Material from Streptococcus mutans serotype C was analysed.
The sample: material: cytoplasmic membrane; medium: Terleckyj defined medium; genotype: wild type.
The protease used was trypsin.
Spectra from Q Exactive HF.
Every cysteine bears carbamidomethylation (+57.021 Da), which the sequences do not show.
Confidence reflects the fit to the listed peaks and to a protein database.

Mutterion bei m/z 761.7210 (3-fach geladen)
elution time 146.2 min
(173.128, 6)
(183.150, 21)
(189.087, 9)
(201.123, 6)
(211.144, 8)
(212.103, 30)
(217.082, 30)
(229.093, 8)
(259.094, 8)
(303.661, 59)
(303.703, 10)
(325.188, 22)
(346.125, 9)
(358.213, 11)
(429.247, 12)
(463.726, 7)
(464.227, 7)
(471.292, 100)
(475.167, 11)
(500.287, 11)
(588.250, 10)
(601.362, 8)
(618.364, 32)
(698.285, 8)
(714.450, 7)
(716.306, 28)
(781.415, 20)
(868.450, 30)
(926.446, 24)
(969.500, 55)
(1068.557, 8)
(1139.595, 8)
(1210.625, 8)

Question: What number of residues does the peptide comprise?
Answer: Peptide length = 20 residues.

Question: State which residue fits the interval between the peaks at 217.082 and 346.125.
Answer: For a gap of 129.043, the match is glutamate (E), with residue mass 129.043.

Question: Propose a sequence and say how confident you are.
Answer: TDEELQPLFAAVTSYFPNIK - 99%

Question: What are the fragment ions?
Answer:
173.128	internal VT-CO
183.150	internal PL-CO
189.087	a2
201.123	internal VT
211.144	internal PL
212.103	internal PN
217.082	b2
259.094	internal EE
325.188	internal PNI
346.125	b3
358.213	internal PLF
429.247	internal PLFA
471.292	y4
475.167	b4
500.287	internal PLFAA
588.250	b5
618.364	y5
716.306	b6
781.415	y6
868.450	y7
926.446	b8
969.500	y8
1068.557	y9
1139.595	y10
1210.625	y11

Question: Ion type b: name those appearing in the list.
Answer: b2, b3, b4, b5, b6 and b8.